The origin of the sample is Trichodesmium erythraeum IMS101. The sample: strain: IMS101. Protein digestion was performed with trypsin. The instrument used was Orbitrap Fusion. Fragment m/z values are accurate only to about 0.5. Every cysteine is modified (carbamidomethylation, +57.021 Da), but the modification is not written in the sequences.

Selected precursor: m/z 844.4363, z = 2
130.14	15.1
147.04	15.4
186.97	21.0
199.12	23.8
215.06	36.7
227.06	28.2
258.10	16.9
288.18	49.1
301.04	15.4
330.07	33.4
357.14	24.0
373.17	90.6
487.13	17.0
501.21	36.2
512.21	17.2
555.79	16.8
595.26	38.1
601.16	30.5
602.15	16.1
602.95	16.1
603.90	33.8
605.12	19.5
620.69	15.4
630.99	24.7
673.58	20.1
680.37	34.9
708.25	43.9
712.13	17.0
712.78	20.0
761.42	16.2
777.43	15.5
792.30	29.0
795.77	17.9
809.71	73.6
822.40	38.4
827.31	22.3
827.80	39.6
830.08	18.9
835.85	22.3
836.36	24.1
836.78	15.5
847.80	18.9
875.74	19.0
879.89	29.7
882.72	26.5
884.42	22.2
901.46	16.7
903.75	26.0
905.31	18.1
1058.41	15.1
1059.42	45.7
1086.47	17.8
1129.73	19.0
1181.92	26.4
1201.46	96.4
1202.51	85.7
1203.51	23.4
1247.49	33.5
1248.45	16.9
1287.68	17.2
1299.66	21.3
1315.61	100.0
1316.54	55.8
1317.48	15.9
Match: REVPILNTYDNPEK
Confidence: 99%
Modifications: none
Formula: C74H118N20O25
Precursor mass error: +0.2 ppm
Intensity explained: 40%
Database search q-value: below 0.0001
From protein: ATP synthase gamma chain (atpG, Q112Z7)
Location: 131-144
Taxon: Trichodesmium erythraeum
Observed mass: 1686.858 Da
Residues whose order the peaks leave open: R1-P4, T8-Y9, P12-E13
Interpreted peaks:
ion	m/z
y1+	147.04
y3+	373.17
y4+	487.13
y5+	602.15
y10++	603.90
b5+	595.26
b6+	708.25
b7+	822.40
b9+	1086.47
b10+	1201.46
b10++	601.16
b11+	1315.61
a3+	357.14
a6+	680.37
a2+ or y2-H2O+	258.10
b10+ isotope	1202.51
b11+ isotope	1316.54